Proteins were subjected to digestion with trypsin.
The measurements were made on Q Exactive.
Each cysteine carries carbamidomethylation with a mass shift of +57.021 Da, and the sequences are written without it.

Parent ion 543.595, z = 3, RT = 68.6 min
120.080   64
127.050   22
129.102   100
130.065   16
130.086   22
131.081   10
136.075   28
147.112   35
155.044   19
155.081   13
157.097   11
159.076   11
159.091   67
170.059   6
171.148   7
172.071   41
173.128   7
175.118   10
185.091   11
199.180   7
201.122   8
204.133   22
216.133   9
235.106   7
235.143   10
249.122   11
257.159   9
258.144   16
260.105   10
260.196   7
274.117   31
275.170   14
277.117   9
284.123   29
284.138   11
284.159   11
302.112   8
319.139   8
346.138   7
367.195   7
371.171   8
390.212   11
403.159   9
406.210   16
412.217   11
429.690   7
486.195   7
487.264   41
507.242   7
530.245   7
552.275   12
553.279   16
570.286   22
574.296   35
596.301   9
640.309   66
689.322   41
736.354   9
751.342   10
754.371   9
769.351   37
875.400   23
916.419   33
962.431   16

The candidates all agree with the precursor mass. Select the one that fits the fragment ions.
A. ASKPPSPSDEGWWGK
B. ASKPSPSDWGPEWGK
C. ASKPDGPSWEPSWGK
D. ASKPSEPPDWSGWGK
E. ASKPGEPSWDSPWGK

E
Tally of matched b and y ions: 4 for A, 5 for B, 5 for C, 4 for D and 12 for E.

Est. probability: 99%
Fragment assignments: y1-H2O at 129.102 | y1-NH3 at 130.086 | a2 at 131.081 | y1 at 147.112 | b2 at 159.076 | immonium W at 159.091 | y2 at 204.133 | internal PGE at 284.123 | b4-NH3 at 367.195 | internal PSW at 371.171 | y3 at 390.212 | internal KPGE at 412.217 | y7-NH3(2+) at 429.690 | internal PSWD at 486.195 | y4 at 487.264 | y9(2+) at 530.245 | b6-H2O at 552.275 | b6 at 570.286 | y5 at 574.296 | y6 at 689.322 | b8-H2O at 736.354 | b8 at 754.371 | y7 at 875.400 | y8 at 962.431